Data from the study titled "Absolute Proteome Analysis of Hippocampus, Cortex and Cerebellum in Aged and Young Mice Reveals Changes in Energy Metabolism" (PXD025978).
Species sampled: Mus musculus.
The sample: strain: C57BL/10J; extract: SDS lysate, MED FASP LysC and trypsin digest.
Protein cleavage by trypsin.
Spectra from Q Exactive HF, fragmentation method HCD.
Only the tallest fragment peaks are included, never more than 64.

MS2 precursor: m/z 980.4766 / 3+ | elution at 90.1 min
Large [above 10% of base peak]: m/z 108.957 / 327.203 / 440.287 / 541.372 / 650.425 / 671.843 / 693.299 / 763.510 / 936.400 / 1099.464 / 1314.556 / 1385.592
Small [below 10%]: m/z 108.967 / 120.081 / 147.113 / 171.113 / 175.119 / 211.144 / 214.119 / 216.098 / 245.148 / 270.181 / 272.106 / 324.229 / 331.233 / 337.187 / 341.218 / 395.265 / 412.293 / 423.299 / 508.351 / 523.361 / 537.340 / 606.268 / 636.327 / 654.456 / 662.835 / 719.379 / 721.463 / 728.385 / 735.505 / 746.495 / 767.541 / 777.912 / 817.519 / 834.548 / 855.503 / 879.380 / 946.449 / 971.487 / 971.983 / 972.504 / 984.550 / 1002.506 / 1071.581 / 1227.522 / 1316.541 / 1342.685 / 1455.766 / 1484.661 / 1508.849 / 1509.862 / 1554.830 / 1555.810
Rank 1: AVVSQRLTESPCALVASQYGWSGNMER
ID confidence: almost certain
Other contenders: none
Modified residues: none
Error: +0.5 ppm
Explained intensity: 36%
Cleavages seen: 17 of 26
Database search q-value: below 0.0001
From protein: Endoplasmin (Hsp90b1, P08113)
Location: 634-660
Organism: Mus musculus
Neutral mass: 2938.408 Da
Order not fixed by the main ion series: A1-V2, S4-T8, P11-C12, G23-E26
Ion assignments: y1 175.119 | y5 606.268 | y6 693.299 | y7 879.380 | y8 936.400 | y9 1099.464 | y10 1227.522 | y11 1314.556 | y12 1385.592 | y13 1484.661 | b2 171.113 | b3 270.181 | b8 855.503 | b9 984.550 | b10 1071.581 | b12++ 636.327 | b13 1342.685 | b13++ 671.843 | b14 1455.766 | b14++ 728.385 | b15 1554.830 | b13-H2O++ 662.835 | b14-H2O++ 719.379 | internal PCA 272.106